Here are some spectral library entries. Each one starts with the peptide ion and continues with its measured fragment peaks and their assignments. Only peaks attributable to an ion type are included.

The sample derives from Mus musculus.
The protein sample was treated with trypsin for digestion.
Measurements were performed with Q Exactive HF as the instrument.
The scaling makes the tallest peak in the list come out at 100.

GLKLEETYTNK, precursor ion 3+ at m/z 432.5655
102.055	19	imm(E)
129.102	100	y1-H2O
130.086	24	y1-NH3
136.075	53	imm(Y)
143.118	46	a2
147.112	33	y1
171.113	10	b2
244.129	6	y2-NH3
261.154	17	y2
345.178	5	y3-NH3
362.202	27	y3
412.291	7	b4
500.273	5	internal KLEE
507.255	5	y4-H2O
525.265	18	y4
541.330	9	b5
626.312	8	y5
670.370	7	b6
Reliability: very high